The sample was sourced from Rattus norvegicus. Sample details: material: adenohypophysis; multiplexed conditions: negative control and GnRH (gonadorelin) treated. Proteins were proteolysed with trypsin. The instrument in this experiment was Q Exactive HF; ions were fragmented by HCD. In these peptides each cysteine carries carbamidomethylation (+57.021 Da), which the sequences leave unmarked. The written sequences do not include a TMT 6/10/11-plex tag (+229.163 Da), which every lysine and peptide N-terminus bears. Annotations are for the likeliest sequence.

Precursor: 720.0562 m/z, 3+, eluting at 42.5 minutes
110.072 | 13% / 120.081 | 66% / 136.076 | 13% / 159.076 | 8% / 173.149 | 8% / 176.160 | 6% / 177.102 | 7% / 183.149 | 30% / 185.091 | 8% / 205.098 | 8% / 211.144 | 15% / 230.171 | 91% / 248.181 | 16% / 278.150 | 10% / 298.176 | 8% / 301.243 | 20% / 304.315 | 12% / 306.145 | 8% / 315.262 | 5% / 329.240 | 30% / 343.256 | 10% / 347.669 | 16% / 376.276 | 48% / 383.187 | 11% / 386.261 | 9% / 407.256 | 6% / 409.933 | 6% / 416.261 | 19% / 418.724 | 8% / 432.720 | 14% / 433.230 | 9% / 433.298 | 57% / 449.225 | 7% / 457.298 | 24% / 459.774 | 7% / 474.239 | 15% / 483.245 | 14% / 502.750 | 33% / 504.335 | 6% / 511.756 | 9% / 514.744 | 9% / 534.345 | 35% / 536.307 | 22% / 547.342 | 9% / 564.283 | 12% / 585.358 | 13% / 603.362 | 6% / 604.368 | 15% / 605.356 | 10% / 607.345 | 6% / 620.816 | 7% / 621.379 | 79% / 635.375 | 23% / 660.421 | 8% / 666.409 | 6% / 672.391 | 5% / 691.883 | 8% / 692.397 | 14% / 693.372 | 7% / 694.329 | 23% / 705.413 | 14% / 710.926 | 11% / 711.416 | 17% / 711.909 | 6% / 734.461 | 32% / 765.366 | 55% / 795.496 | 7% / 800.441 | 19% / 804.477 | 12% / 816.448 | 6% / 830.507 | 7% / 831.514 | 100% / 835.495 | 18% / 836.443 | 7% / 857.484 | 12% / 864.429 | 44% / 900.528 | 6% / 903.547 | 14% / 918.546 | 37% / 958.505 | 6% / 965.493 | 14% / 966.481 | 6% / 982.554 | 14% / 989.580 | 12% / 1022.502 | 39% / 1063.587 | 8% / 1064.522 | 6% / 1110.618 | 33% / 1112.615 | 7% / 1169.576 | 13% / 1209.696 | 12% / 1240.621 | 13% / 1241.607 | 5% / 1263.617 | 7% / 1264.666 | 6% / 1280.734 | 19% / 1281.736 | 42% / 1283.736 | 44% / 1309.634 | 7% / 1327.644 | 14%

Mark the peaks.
[(376.276, "y1 +K"), (433.298, "y2 +G"), (534.345, "y3 +T"), (621.379, "y4 +S"), (734.461, "y5 +L"), (831.514, "y6 +P"), (416.261, "y6²⁺"), (918.546, "y7 +S"), (459.774, "y7²⁺"), (989.580, "y8 +A"), (694.329, "b4"), (765.366, "b5 +A"), (864.429, "b6 +V"), (1022.502, "b8 +TG"), (1169.576, "b9 +F"), (1240.621, "b10 +A"), (1327.644, "b11 +S"), (603.362, "y4-H2O"), (407.256, "y6-H2O²⁺"), (900.528, "y7-H2O"), (800.441, "b6-CH4SO"), (958.505, "b8-CH4SO"), (1309.634, "b11-H2O"), (836.443, "a6"), (159.076, "TG internal"), (177.102, "GF-CO internal"), (183.149, "PL-CO internal"), (185.091, "SP internal"), (205.098, "GF internal"), (211.144, "PL internal"), (298.176, "SPL internal"), (306.145, "TGF internal"), (120.081, "imm. F"), (230.171, "intact tag")]

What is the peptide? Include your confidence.
TTDM[Oxidation]AVTGFASPLSTGK (almost certain)
Probably co-isolated: VGAFTVVCK (2+), giving b2 386.261, b3 457.298, y2 536.307, b4 604.368, y3 635.375, b5 705.413, b6 804.477, y5 835.495, b7 903.547, y6 982.554, b8 1063.587, y8 1110.618